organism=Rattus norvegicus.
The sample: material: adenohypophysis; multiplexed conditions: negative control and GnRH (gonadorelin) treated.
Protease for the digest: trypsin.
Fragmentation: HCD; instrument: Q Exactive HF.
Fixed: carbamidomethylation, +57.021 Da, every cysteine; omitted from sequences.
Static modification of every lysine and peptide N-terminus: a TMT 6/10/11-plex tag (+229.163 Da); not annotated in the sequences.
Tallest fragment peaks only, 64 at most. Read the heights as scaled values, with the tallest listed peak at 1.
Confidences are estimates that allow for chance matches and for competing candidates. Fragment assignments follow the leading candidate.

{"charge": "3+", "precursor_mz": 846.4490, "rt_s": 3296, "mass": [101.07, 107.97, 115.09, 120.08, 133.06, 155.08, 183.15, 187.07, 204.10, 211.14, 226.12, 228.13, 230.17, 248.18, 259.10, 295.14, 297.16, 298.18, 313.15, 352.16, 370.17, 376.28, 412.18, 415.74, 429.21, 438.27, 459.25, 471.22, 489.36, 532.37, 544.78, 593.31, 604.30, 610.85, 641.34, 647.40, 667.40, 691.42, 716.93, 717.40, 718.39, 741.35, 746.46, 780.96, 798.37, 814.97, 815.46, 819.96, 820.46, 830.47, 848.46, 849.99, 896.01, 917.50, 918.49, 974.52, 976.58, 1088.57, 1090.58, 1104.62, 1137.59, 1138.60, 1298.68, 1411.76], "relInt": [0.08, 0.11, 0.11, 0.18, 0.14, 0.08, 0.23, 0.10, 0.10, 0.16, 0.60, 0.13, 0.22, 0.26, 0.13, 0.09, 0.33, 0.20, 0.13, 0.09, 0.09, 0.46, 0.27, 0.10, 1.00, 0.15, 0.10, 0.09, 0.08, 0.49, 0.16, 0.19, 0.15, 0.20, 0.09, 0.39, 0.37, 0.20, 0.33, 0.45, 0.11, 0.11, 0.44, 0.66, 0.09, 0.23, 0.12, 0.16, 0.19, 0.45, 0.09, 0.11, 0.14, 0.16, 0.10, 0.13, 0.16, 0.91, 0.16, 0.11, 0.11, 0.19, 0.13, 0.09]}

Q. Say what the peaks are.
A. 101.07 [Q immonium], 133.06 [y1], 187.07 [y2-17], 204.10 [y2], 230.17 [intact tag], 259.10 [internal-SGN], 295.14 [internal-PSQ-18], 297.16 [internal-PQA], 313.15 [internal-PSQ], 370.17 [internal-GPSQ], 412.18 [y4-17], 429.21 [y4], 438.27 [internal-NPLL], 604.30 [b3], 741.35 [y7], 798.37 [y8], 830.47 [b5], 917.50 [b6], 974.52 [b7], 1088.57 [b8], 1298.68 [b10], 1411.76 [b11]

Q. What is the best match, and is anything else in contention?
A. MENILSGNPLLNLTGPSQPQAN
Probability correct: 99%

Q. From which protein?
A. Spliceosome-associated protein CWC15 homolog (Cwc15, Q5BJP2), residues 160 to 181.

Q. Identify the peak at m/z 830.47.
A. The peak at m/z 830.47 is assigned to b5, which represents the first 5 residues (MENIL), charge 1+.

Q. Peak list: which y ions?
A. y1, y2, y4, y7 and y8.